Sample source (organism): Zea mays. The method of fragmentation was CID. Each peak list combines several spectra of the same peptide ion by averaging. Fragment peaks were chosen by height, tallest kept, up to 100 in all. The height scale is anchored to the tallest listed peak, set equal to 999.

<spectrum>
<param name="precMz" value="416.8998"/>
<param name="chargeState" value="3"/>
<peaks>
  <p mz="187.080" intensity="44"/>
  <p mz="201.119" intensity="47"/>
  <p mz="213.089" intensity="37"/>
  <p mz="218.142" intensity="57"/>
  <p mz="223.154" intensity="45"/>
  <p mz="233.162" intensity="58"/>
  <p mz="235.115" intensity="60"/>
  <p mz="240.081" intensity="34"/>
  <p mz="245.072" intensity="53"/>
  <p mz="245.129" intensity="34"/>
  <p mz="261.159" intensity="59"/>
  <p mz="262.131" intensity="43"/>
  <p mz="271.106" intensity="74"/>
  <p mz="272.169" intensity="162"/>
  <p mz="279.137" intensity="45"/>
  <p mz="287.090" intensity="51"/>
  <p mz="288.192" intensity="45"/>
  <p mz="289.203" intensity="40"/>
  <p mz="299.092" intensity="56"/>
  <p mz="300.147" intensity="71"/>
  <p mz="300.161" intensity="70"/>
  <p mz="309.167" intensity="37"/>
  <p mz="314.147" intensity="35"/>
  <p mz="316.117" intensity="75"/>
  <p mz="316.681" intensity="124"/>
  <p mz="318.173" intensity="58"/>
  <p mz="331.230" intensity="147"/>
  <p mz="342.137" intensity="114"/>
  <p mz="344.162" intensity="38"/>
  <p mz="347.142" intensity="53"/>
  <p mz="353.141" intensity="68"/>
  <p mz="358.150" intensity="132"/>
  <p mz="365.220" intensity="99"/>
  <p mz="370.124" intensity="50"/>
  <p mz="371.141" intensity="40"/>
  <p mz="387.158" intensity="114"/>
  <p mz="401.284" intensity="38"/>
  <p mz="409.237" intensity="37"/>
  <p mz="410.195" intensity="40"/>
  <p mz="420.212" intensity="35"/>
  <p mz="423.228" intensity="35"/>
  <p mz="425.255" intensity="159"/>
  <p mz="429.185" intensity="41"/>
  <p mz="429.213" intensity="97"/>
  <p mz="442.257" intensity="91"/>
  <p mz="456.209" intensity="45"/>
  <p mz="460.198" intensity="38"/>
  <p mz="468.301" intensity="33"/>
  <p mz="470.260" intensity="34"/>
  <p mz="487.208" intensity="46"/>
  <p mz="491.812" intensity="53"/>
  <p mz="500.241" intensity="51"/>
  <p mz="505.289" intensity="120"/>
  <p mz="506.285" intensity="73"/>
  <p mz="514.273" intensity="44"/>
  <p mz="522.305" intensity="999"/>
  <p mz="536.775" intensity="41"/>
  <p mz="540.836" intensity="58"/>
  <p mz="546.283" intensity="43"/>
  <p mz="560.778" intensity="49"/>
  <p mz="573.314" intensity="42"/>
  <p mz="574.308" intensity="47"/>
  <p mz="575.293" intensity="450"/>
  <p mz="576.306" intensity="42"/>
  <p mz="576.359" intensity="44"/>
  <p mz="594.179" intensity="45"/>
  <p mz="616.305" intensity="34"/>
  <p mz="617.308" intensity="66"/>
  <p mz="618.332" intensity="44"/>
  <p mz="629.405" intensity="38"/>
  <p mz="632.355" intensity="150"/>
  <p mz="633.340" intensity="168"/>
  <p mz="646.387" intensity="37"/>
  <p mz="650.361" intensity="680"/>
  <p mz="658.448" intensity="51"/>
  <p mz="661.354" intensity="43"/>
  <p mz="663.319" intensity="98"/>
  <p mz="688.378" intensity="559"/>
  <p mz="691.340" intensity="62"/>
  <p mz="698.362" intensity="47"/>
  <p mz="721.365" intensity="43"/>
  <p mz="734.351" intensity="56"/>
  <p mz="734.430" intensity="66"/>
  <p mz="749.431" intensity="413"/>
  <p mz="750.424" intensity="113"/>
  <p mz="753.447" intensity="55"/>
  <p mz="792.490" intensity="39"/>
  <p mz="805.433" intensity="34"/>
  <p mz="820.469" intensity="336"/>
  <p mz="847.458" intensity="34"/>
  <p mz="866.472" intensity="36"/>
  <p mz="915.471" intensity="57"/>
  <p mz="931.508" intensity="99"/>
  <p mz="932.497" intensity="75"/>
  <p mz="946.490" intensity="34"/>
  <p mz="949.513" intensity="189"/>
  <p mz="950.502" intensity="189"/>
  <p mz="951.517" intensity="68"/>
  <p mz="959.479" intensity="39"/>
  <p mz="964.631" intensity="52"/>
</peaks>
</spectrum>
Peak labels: 288.192 y2, 425.255 y3, 522.305 y4, 650.361 y5, 749.431 y6, 820.469 y7, 949.513 y8, 300.161 b2, 429.213 b3, 500.241 b4, 505.289 y4-NH3, 633.340 y5-NH3, 931.508 y8-H2O, 932.497 y8-NH3, 272.169 a2, 300.147 EAV internal, 387.158 WEA internal, 506.285 y4-NH3 13C, 750.424 y6 13C, 950.502 y8 13C, 951.517 y8 13C2
Putative IDs: {"IWEAVQPHLR": 0.99}
PTMs: none; Bonds covered: 7 of 9; Stretches of unproven order: I1-W2, L9-R10